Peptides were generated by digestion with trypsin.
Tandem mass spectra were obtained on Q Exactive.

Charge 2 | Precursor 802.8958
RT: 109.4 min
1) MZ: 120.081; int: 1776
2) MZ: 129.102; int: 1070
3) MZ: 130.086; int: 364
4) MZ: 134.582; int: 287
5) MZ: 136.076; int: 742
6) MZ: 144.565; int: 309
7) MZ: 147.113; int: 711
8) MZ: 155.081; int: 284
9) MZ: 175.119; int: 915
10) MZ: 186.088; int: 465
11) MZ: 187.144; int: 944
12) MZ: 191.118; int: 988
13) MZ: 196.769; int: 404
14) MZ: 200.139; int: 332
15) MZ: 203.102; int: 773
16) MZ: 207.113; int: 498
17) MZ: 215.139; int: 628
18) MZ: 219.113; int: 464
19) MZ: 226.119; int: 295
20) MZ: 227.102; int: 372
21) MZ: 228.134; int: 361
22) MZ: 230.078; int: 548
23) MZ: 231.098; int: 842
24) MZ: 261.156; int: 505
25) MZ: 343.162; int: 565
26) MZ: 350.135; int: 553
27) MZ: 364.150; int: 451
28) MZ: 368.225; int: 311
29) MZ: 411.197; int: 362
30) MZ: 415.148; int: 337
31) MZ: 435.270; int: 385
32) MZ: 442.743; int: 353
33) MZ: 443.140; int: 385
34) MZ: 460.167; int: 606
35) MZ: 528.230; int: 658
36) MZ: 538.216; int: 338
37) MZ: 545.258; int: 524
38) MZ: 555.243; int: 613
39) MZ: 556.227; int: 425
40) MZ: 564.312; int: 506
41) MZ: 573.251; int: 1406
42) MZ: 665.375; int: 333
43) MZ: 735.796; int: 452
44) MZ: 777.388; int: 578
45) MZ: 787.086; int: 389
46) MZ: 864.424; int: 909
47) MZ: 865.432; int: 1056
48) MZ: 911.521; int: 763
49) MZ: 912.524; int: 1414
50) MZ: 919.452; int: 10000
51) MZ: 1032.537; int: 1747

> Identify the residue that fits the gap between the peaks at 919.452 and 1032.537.
Taking the difference yields 113.085, in agreement with leucine or isoleucine (L/I), residue mass 113.084.

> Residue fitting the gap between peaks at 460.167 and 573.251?
With a residue mass of 113.084, leucine or isoleucine (L/I) matches the gap of 113.084.

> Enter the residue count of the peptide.
Residues: 13.

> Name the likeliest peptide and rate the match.
#1 TEDNLIPEEEFLR (high, 99%)

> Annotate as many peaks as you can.
120.08: F immonium
175.12: y(1)
200.14: internal-NL-CO
203.10: a(2)
227.10: internal-PE
228.13: internal-NL
230.08: internal-DN
231.10: b(2)
343.16: internal-DNL
435.27: y(3)
443.14: b(4)-NH3
460.17: b(4)
545.26: a(5)
555.24: b(5)-H2O
556.23: b(5)-NH3
564.31: y(4)
573.25: b(5)
919.45: y(7)
1032.54: y(8)

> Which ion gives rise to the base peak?
Peak at m/z 919.452, assigned y(7): the last 7 residues (PEEEFLR), charge 1+.

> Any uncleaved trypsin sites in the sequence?
It has none.

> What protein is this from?
Splicing factor 3a, subunit 1 (A0A8C4DKR5), residues 675 to 687.

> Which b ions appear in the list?
b2, b4 and b5.